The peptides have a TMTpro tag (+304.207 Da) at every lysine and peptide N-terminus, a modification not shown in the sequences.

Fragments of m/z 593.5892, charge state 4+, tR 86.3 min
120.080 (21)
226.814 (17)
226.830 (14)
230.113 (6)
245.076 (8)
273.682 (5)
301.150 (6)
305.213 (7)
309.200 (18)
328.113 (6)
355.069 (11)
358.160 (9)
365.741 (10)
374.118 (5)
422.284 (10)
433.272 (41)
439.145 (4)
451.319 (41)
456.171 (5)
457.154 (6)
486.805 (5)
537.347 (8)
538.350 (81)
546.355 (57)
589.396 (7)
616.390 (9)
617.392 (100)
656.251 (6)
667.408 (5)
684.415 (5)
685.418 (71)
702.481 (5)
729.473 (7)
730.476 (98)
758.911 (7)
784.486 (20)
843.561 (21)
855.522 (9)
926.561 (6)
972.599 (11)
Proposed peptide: QLALIEDETQAAVFSK
Estimated probability: 0.99
Modified residues: only the fixed ones; Molecular formula: C94[13C]14H177N21[15N]4O33; Explained intensity: 81%; Backbone bonds with an ion: 12 of 15; Observed mass: 2370.328 Da; Residues the ladder does not order: D7-Q10
Assignments: 617.39 = b3 | 730.48 = b4 | 538.35 = y2 | 685.42 = y3 | 546.36 = b2 | 433.27 = b1 | 451.32 = y1 | 120.08 = immonium F | 843.56 = b5 | 784.49 = y4 | 972.60 = b6 | 855.52 = y5 | 358.16 = int(IED) | 245.08 = int(ED) | 589.40 = a3 | 305.21 = cleaved tag | 926.56 = y6 | 230.11 = int(TQ) | 301.15 = int(TQA) | 374.12 = int(EDE) | 667.41 = y3-H2O | 702.48 = a4

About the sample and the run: The proteins were cleaved with trypsin. The experiment used Orbitrap Fusion Lumos as its mass spectrometer.